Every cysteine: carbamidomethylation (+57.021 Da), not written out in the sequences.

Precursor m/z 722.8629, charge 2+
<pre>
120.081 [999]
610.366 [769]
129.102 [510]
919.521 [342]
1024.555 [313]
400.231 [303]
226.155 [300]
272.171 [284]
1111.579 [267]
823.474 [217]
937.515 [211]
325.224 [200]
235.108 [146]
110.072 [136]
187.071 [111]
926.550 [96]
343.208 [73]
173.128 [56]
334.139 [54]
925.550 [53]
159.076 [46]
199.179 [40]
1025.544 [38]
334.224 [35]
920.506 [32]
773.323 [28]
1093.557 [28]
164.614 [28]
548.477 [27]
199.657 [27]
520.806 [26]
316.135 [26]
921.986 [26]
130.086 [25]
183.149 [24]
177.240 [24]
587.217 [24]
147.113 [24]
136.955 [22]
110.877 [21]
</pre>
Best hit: ADFSSNVNPLGAPR
Conf.: 0.99
Other candidates: none found
Monoisotopic mass: 1443.7106 Da
Explained intensity: 64%
Backbone bonds with an ion: 9 of 13
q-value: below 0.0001
Species: Nitrososphaera viennensis
Observed mass: 1443.711 Da
Stretches of unproven order: A1-D2, V7-N8, P9-L10, P13-R14
Peak labels:
<pre>
120.081 [999] <immonium F>
610.366 [769] <y_6>
129.102 [510] <none>
919.521 [342] <none>
1024.555 [313] <y_10>
400.231 [303] <y_4>
226.155 [300] <none>
272.171 [284] <y_2>
1111.579 [267] <y_11>
823.474 [217] <y_8>
937.515 [211] <y_9>
325.224 [200] <none>
235.108 [146] <internal-FS>
110.072 [136] <none>
187.071 [111] <b_2>
926.550 [96] <none>
343.208 [73] <y_3>
173.128 [56] <none>
334.139 [54] <b_3>
925.550 [53] <none>
159.076 [46] <a_2>
199.179 [40] <none>
1025.544 [38] <none>
334.224 [35] <none>
920.506 [32] <y_9-17>
773.323 [28] <none>
1093.557 [28] <y_11-18>
164.614 [28] <none>
548.477 [27] <none>
199.657 [27] <none>
520.806 [26] <none>
316.135 [26] <none>
921.986 [26] <none>
130.086 [25] <none>
183.149 [24] <none>
177.240 [24] <none>
587.217 [24] <none>
147.113 [24] <none>
136.955 [22] <none>
110.877 [21] <none>
</pre>

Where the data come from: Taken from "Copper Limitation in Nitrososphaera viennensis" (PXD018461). The sample derives from Nitrososphaera viennensis EN76. Recorded for this sample: strain: EN76; material: cells; treatment: copper limitation (TETA chelator); time: 13 days; extract: TRIzol protein extract. The protein sample was treated with trypsin for digestion. The measurements were made on Q Exactive Plus. Fragment m/z values are singly charged equivalents where a charge could be assigned, and as recorded otherwise.